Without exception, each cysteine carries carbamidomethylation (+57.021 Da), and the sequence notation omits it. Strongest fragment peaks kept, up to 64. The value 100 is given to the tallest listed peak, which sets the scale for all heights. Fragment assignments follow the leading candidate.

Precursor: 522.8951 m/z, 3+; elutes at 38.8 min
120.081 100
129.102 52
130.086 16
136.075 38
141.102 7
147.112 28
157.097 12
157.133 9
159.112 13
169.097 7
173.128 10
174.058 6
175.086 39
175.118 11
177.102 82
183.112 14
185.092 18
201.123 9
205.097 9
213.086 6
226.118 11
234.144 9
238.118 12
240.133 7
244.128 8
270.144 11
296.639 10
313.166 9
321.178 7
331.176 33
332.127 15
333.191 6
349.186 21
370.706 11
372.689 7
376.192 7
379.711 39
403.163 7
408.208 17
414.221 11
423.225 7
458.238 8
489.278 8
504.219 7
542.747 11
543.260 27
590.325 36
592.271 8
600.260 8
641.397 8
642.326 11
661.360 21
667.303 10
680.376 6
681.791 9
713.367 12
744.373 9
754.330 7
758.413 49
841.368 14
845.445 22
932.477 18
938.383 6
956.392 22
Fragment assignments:
y1 147.11
y2 234.14
y3 321.18
y4 408.21
y6 667.30
y7 754.33
y8 841.37
y9 956.39
y10 2+ 542.75
y11 2+ 600.26
y12 2+ 681.79
b2 205.10
y1-H2O 129.10
y1-NH3 130.09
y5-H2O 592.27
y5-H2O 2+ 296.64
y9-H2O 938.38
a2 177.10
imm F 120.08
imm Y 136.08
Assignment: GFYDKDSSGW[Oxidation]SSSK
Est. probability: 75%
Other candidates: other, probability 25%
Measured neutral mass: 1565.663 Da

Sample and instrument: Sample organism: Mus musculus. The sample: strain: Pkd1 flox/flox; Pax8rtTA; TetOCre; material: primary kidney cell culture; extract: anti-Anks3 immunoprecipitate, 75 kDa gel band. The digest was prepared with trypsin. The experiment used Q Exactive Plus as its mass spectrometer.